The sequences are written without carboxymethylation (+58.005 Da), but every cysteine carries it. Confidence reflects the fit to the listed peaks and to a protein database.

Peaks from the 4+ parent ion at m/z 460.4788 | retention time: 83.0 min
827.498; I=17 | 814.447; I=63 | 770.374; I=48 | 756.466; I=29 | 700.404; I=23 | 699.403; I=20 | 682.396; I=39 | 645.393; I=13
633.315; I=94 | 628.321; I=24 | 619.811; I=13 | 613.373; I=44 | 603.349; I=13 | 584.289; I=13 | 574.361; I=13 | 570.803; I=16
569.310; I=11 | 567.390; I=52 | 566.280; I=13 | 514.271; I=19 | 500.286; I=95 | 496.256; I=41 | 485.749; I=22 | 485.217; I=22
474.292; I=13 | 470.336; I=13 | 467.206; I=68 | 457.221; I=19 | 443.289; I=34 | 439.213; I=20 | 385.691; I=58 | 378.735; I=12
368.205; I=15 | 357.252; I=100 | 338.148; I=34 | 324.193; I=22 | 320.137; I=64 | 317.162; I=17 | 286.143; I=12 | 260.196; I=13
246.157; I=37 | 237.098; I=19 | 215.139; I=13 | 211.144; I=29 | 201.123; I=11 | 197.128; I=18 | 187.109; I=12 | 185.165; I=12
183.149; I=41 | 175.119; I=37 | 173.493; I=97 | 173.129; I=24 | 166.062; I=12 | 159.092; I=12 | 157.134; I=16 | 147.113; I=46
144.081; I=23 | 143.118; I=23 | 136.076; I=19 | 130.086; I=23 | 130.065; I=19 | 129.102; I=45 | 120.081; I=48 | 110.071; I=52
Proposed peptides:
1) (+27.99)-HATFVDGLSIHHSFSR (strong)
PTMs: formylation on the N-terminus; Mass error: +0.1 ppm; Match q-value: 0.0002; Protein: Cell surface hyaluronidase CEMIP2 (CEMIP2, Q9UHN6); Protein positions: 565-580; Neutral mass: 1837.886 Da
Peak assignments: {"633.315": "y5", "467.206": "b4-H2O", "320.137": "b3-H2O", "385.691": "y6^2", "110.071": "imm. H", "770.374": "y6", "120.081": "imm. F", "496.256": "y4", "175.119": "y1", "338.148": "b3", "628.321": "y11^2", "485.217": "b4", "485.749": "y8^2", "237.098": "b2", "457.221": "a4", "317.162": "y5^2", "570.803": "y10^2", "619.811": "y11-NH3^2", "566.280": "b5-H2O", "584.289": "b5", "286.143": "int. DGL", "166.062": "b1"}

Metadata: Origin (species): Homo sapiens. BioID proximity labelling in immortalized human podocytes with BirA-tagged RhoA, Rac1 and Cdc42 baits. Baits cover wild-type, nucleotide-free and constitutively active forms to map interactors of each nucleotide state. Sample details: material: immortalized podocytes, streptavidin pulldown; treatment: BioID bait Cdc42; genotype: wild type. The peptides result from digestion with trypsin. Mass spectrometer: Orbitrap Fusion.